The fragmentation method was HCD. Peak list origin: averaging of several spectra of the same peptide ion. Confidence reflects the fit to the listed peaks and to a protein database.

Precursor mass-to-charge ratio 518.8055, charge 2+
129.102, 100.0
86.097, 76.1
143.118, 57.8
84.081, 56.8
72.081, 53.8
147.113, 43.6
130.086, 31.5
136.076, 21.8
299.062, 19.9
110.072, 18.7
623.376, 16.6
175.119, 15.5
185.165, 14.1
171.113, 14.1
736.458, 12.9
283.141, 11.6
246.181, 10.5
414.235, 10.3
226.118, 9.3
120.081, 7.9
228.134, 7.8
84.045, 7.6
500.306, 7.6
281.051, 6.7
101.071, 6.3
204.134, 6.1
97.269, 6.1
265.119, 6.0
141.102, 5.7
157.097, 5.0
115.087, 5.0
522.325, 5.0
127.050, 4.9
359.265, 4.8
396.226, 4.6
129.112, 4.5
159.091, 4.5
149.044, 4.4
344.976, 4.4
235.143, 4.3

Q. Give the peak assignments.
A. y1-H2O 129.102 | immonium L/I 86.097 | immonium K-NH3 84.081 | immonium V 72.081 | y1 147.113 | y1-NH3 130.086 | immonium Y 136.076 | y5 623.376 | y6 736.458 | b3-H2O 283.141 | y2 246.181 | b4 414.235 | int. TY 265.119 | y4 522.325 | y3 359.265

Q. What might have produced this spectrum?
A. GDKITYLVK
Confidence in the match: 99%